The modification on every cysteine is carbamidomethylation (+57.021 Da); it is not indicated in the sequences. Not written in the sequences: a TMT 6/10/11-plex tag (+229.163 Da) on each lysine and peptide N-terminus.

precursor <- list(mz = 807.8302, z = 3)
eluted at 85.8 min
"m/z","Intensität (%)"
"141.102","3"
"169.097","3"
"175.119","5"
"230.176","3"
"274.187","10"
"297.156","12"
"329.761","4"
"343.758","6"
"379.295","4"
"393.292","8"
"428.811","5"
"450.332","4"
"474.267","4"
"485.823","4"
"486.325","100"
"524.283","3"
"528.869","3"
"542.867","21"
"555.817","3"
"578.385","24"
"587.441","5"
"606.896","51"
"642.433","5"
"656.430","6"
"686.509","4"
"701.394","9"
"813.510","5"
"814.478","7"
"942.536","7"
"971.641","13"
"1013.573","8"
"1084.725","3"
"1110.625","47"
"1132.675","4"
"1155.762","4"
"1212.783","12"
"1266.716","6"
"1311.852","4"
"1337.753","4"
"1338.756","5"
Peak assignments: 175.119 y1; 274.187 y2; 474.267 y4; 701.394 y6; 814.478 y7; 942.536 y8; 1013.573 y9; 1110.625 y10; 555.817 y10 2+; 1266.716 y12; 1337.753 y13; 587.441 b1; 686.509 b2; 343.758 b2 2+; 393.292 b3 2+; 428.811 b4 2+; 971.641 b5; 486.325 b5 2+; 1084.725 b6; 542.867 b6 2+; 1155.762 b7; 578.385 b7 2+; 1212.783 b8; 606.896 b8 2+; 1311.852 b9; 656.430 b9 2+; 141.102 internal PA-CO; 169.097 internal PA; 1338.756 y13 13C
Interpretation: KVVADIAGVPAQINIAEVR (firm, 99%)
Calculated mass: 2420.4521 Da
Precursor mass error: +6.9 ppm
Explained intensity: 88%
Cleavages seen: 16 of 18
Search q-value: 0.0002
From protein: Small ribosomal subunit protein uS3 (rpsC, P0A7V5)
Protein's organism: Escherichia coli
Measured neutral mass: 2420.469 Da

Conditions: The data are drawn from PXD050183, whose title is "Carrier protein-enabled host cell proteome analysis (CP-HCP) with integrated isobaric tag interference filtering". Organism of origin: Escherichia coli. Sample details: strain: DH5-alpha; material: cell lysate digest; medium: LB broth. Proteins were subjected to digestion with trypsin. Instrument and fragmentation method: Orbitrap Fusion, HCD.